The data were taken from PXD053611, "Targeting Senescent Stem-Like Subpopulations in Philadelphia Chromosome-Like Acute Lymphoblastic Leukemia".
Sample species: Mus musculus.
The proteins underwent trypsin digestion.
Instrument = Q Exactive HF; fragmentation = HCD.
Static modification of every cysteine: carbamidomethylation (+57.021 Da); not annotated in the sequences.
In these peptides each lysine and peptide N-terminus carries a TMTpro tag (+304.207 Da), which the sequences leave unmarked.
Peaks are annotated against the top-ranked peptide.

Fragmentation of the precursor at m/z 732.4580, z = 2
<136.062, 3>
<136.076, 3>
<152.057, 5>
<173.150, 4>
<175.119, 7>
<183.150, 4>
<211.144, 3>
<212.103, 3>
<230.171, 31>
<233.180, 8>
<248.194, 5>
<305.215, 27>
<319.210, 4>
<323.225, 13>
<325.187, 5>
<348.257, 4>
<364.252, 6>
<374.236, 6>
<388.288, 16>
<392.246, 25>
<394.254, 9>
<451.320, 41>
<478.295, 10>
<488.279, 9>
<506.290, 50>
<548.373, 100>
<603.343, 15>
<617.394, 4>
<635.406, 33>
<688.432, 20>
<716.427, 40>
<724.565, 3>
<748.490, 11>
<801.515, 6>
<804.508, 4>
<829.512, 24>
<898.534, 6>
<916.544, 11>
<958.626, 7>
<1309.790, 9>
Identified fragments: 451.320 y1, 548.373 y2, 635.406 y3, 748.490 y4, 958.626 y6, 392.246 b1, 506.290 b2, 603.343 b3, 716.427 b4, 829.512 b5, 916.544 b6, 617.394 y3-18, 488.279 b2-18, 898.534 b6-18, 364.252 a1, 478.295 a2, 688.432 a4, 801.515 a5, 183.150 int(PL-28), 211.144 int(PL), 212.103 int(NP), 325.187 int(NPL), 305.215 whole tag
Top hit: SNPLLSPK (prob. 99%)
Mods: only the fixed ones | Elemental formula: C54[13C]14H116N12[15N]4O18 | Calculated monoisotopic mass: 1462.9005 Da | Bonds covered: 7 of 7 | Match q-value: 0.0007 | Taxon: Mus musculus | Neutral mass: 1462.901 Da